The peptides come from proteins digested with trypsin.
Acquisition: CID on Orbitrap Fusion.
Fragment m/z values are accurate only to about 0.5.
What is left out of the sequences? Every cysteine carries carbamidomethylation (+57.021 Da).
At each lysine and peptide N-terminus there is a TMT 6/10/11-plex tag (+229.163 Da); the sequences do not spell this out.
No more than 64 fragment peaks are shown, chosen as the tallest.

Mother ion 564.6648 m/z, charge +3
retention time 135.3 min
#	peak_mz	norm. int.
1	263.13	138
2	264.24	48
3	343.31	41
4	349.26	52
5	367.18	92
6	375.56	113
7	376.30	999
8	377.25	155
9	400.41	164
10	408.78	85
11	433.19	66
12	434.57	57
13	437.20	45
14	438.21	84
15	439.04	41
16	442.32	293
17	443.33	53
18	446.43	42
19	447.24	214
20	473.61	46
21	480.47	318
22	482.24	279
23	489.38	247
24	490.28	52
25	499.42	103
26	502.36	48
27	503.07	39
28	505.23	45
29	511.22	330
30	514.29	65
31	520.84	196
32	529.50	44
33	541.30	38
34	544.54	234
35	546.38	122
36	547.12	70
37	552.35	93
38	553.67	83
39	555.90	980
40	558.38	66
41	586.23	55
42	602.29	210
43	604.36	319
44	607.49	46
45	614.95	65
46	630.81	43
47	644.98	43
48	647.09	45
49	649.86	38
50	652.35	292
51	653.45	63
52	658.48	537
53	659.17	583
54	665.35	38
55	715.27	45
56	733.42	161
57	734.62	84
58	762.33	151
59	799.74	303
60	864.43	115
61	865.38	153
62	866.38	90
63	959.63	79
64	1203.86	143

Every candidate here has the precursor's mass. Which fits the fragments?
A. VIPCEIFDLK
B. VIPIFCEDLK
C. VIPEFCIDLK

Candidate B.

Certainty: confident
Matched peaks: 376.30: y1, 489.38: y2, 604.36: y3, 733.42: y4, 367.18: y4^2, 447.24: y5^2, 520.84: y6^2, 442.32: b2, 652.35: b4, 400.41: b5^2, 959.63: b6, 480.47: b6^2, 602.29: b8^2, 659.17: b9^2, 438.21: y5-18^2, 649.86: b9-18^2, 377.25: y1 13C, 443.33: b2 13C, 490.28: y2 13C, 653.45: b4 13C